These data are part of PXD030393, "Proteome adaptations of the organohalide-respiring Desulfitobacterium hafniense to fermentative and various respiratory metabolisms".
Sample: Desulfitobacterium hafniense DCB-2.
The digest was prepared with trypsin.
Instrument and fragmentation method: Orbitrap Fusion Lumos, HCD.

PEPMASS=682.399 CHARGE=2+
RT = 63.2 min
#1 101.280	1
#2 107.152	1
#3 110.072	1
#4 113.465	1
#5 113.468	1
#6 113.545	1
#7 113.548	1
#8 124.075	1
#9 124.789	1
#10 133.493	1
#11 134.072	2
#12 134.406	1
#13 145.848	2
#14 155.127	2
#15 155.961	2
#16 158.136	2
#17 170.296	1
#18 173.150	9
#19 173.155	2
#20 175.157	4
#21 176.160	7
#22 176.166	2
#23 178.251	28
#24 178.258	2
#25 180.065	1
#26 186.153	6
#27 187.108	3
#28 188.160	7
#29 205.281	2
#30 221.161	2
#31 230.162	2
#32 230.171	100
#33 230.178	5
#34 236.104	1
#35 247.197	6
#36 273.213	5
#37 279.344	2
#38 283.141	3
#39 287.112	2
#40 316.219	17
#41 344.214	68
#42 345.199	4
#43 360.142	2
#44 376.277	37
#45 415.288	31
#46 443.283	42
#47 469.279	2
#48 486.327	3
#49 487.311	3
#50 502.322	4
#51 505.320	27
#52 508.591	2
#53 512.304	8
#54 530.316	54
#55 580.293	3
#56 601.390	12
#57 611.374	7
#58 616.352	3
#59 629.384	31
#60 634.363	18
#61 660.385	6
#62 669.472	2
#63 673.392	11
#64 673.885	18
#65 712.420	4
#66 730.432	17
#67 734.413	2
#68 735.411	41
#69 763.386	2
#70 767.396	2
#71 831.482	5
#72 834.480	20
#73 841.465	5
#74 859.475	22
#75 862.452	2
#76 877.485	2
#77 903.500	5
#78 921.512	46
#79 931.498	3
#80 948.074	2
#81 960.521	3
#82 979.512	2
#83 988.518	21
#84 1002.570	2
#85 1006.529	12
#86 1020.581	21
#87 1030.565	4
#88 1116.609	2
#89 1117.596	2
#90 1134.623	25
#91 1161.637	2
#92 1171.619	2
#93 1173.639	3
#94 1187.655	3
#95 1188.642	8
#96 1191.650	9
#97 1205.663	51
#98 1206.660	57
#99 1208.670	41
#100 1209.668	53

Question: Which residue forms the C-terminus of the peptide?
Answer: Lysine, written K.

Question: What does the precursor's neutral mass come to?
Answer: From (m/z − 1.00728) × 2 we get 1362.783 Da.

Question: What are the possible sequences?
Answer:
1) [TMT6plex]-NVSVTEQ[Deamidated]K[TMT6plex]: 99%

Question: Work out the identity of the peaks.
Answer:
  187.108 VS internal
  230.171 tag ion
  316.219 a(1)
  344.214 b(1)
  360.142 TEQ[Deamidated] internal
  376.277 y(1)
  415.288 a(2)
  443.283 b(2)
  487.311 y(2)-H2O
  502.322 a(3)
  505.320 y(2)
  512.304 b(3)-H2O
  530.316 b(3)
  601.390 a(4)
  611.374 b(4)-H2O
  616.352 y(3)-H2O
  629.384 b(4)
  634.363 y(3)
  673.392 precursor-H2O++
  673.885 precursor-NH3++
  712.420 b(5)-H2O
  730.432 b(5)
  735.411 y(4)
  831.482 a(6)
  834.480 y(5)
  841.465 b(6)-H2O
  859.475 b(6)
  903.500 y(6)-H2O
  921.512 y(6)
  960.521 a(7)
  988.518 b(7)
  1002.570 y(7)-H2O
  1020.581 y(7)

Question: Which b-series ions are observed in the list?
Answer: b1, b2, b3, b4, b5, b6 and b7.

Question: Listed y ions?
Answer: y1, y2, y3, y4, y5, y6 and y7.

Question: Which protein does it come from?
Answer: Putative cell wall binding repeat 2-containing protein (Dhaf_4483, B8FWI6), residues 389 to 396.

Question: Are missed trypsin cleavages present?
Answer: No missed cleavages.